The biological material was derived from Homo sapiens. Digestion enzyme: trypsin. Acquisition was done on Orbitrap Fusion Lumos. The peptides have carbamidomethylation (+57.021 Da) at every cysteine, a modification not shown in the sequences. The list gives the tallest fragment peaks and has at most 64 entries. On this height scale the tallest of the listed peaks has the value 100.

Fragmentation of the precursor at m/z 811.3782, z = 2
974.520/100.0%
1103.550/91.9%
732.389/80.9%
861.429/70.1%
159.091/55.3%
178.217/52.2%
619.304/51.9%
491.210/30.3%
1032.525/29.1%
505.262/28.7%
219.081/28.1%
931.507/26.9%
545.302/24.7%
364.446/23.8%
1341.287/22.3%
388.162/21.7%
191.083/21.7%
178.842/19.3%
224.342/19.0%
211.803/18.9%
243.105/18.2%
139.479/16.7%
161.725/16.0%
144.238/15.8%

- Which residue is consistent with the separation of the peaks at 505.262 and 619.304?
  A residue mass of 114.043, that of asparagine (N), matches the observed gap of 114.042.

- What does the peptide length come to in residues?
  Residues: 15.

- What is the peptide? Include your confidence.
  #1 MSGGWELELNGTEAK (prob. 0.99)

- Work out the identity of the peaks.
  505.262 -> y5 | 619.304 -> y6 +N | 732.389 -> y7 +L | 861.429 -> y8 +E | 974.520 -> y9 +L | 1103.550 -> y10 +E | 219.081 -> b2 +MS | 191.083 -> a2 | 388.162 -> internal-SGGW | 159.091 -> imm(W)

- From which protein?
  Complement component 1 Q subcomponent-binding protein, mitochondrial (C1QBP, Q07021), residues 105 to 119.

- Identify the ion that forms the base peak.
  The ion observed at m/z 974.520 is y9. It represents the last 9 residues (LELNGTEAK), charge 1+.